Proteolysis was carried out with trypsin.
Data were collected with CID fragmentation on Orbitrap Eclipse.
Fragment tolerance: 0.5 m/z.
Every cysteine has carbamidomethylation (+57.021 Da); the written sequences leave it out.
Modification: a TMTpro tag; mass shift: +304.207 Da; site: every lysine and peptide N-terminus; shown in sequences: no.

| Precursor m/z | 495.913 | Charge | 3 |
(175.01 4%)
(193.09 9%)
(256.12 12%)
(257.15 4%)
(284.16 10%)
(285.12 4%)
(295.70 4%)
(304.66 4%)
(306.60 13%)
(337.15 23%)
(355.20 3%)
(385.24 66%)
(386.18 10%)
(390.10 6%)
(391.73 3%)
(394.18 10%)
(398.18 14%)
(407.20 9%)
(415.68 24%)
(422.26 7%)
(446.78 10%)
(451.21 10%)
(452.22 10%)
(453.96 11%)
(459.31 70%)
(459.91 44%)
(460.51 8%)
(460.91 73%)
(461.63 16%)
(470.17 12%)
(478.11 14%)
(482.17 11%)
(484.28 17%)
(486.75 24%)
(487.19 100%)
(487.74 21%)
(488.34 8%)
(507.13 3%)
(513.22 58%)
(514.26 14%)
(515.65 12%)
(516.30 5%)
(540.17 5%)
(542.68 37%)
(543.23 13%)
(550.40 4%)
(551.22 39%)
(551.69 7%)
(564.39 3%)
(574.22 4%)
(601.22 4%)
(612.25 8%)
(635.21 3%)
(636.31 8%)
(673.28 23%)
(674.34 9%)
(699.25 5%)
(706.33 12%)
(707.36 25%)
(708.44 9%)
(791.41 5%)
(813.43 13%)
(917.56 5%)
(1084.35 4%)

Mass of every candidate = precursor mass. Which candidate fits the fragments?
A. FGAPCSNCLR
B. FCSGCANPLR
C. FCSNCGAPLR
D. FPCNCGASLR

C, peptide FCSNCGAPLR.

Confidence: 0.99
Marked peaks:
- 175.01: y1+
- 385.24: y3+
- 193.09: y3++
- 513.22: y5+
- 673.28: y6+
- 337.15: y6++
- 394.18: y7++
- 452.22: b1+
- 612.25: b2+
- 699.25: b3+
- 813.43: b4+
- 487.19: b5++
- 515.65: b6++
- 551.22: b7++
- 386.18: y3+ isotope
- 514.26: y5+ isotope
- 674.34: y6+ isotope